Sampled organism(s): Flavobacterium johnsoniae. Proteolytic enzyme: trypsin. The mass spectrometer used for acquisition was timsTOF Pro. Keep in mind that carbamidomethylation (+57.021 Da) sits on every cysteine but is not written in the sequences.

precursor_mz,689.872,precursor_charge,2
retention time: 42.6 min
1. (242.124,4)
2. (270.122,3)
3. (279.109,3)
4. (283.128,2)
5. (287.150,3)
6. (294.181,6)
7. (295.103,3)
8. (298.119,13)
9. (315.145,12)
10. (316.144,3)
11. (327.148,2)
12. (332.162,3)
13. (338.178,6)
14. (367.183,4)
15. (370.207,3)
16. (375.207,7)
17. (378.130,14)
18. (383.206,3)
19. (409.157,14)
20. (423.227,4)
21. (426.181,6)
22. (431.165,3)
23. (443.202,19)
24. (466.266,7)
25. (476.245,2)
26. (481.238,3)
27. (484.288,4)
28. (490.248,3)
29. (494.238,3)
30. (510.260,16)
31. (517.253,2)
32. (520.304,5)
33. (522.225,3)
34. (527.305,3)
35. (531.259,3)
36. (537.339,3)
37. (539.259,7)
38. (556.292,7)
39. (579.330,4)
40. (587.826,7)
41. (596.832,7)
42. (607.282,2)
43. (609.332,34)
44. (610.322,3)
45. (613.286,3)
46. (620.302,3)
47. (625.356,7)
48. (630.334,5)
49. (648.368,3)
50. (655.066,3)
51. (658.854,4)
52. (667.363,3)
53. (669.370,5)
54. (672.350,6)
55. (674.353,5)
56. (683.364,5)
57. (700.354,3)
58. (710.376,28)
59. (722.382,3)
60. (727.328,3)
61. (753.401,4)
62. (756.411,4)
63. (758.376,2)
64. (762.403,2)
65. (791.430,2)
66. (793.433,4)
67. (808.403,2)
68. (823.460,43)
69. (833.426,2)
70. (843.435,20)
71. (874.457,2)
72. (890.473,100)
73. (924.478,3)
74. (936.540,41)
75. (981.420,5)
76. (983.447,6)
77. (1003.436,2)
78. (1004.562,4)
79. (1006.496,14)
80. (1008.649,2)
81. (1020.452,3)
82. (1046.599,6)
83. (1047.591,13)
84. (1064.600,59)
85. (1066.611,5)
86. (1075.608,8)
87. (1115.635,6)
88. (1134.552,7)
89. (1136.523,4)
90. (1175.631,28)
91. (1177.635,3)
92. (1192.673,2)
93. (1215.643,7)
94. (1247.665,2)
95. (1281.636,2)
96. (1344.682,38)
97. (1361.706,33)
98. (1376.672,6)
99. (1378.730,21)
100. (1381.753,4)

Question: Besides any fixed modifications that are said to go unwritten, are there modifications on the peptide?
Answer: None.

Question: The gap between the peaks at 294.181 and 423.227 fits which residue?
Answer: The step is 129.046; glutamate (E) has residue mass 129.043 and matches it.

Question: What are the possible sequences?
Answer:
  WQQILTVSEFK - confident

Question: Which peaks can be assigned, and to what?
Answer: 294.181 y2; 423.227 y3; 510.260 y4; 609.332 y5; 710.376 y6; 823.460 y7; 936.540 y8; 1064.600 y9; 1192.673 y10; 596.832 y10^2; 315.145 b2; 443.202 b3; 556.292 b4; 669.370 b5; 1046.599 y9-18; 1047.591 y9-17; 1175.631 y10-17; 587.826 y10-18^2; 298.119 b2-17; 426.181 b3-17; 539.259 b4-17; 753.401 b6-17; 287.150 a2; 370.207 internal QQI

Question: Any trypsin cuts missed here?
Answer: None.